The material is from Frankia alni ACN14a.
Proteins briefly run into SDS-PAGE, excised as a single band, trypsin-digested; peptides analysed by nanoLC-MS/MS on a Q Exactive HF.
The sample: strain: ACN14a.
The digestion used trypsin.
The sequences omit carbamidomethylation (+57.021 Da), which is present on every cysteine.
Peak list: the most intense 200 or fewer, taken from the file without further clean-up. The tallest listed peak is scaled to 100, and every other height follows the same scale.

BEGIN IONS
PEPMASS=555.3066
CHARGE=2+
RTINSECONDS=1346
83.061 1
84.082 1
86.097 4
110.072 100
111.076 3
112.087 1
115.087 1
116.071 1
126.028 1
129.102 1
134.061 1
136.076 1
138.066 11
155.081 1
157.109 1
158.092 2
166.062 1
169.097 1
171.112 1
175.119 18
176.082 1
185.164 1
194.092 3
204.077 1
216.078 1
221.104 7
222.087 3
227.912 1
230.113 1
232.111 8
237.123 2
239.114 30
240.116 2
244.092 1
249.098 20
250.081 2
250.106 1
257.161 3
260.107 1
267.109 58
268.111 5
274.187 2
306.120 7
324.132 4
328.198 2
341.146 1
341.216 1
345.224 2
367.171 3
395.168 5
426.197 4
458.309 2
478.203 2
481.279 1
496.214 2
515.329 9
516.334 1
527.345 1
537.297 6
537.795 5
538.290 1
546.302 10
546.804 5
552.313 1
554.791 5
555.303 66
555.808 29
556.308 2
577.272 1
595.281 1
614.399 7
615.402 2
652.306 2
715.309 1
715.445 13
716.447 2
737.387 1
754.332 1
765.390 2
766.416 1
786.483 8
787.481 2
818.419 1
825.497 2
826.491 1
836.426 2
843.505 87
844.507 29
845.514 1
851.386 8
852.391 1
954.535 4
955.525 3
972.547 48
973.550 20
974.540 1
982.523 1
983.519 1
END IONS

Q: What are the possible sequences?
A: HEGATVGLAVR (secure, 99%)

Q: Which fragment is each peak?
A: 110.072: Imm-H | 843.505: y9 | 555.303: parent++ | 267.109: b2 | 972.547: y10 | 239.114: a2 | 555.808: parent++ isotope | 844.507: y9 isotope | 249.098: b2-H2O | 973.550: y10 isotope | 175.119: y1 | 715.445: y7 | 546.302: parent-H2O++ | 515.329: y5 | 786.483: y8 | 614.399: y6 | 306.120: b3-H2O | 268.111: b2 isotope | 395.168: b4 | 546.804: parent-H2O++ isotope | 324.132: b3 | 86.097: Imm-L/I | 954.535: y10-H2O | 111.076: Imm-H isotope | 257.161: y2-NH3 | 367.171: a4 | 955.525: y10-NH3 | 836.426: b9 | 240.116: a2 isotope | 328.198: y3-NH3 | 478.203: b5-H2O | 825.497: y9-H2O | 652.306: b7 | 556.308: parent++ 2nd isotope | 615.402: y6 isotope | 787.481: y8 isotope | 765.390: b8 | 158.092: y1-NH3 | 716.447: y7 isotope | 345.224: y3 | 496.214: b5 | 274.187: y2 | 458.309: y4 | 595.281: b6 | 577.272: b6-H2O | 516.334: y5 isotope | 845.514: y9 2nd isotope | 112.087: Imm-R-NH3 | 230.113: int GAT | 818.419: b9-H2O | 171.112: int GL | 341.216: int VGLA | 157.109: y1-H2O

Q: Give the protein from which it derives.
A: Uncharacterized protein (FRAAL6597, Q0RBG6), residues 111 to 121.